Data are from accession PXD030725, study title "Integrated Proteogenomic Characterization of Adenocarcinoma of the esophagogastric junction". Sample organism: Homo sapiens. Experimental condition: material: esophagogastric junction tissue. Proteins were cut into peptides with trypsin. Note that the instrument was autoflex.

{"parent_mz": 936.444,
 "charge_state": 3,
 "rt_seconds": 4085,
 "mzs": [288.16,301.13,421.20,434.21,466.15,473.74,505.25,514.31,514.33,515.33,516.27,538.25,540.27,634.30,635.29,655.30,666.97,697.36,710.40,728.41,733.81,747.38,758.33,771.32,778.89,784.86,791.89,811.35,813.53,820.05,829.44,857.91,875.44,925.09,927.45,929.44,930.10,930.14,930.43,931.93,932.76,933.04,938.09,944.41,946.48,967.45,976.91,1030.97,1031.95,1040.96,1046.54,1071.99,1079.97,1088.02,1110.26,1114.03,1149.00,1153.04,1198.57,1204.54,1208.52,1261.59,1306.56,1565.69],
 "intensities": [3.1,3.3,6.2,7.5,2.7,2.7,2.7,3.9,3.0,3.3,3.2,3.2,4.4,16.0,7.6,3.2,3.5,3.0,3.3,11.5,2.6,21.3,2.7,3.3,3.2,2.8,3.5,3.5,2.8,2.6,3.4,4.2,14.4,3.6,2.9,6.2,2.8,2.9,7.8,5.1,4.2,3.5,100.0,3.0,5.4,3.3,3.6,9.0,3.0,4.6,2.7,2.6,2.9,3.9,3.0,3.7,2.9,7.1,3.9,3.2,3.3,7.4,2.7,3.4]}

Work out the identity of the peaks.
288.16 (b3) | 434.21 (y3) | 473.74 (y8^2+) | 505.25 (y4) | 514.33 (b5) | 538.25 (y9-H2O^2+) | 634.30 (y5) | 655.30 (y11^2+) | 710.40 (b7-H2O) | 728.41 (b7) | 747.38 (y6) | 791.89 (b14-NH3^2+) | 857.91 (b15^2+) | 875.44 (y7) | 929.44 (y8-NH3) | 930.43 (precursor-H2O^3+) | 946.48 (y8) | 1030.97 (b18^2+) | 1031.95 (y17-NH3^2+) | 1208.52 (y10)

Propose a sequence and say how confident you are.
SSILLDVKPWDDETDM(ox)AQLEAC(cam)VR [99%]

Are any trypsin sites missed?
No site was missed.

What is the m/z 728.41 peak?
The ion observed at m/z 728.41 is b7. It represents the first 7 residues (SSILLDV), charge 1+.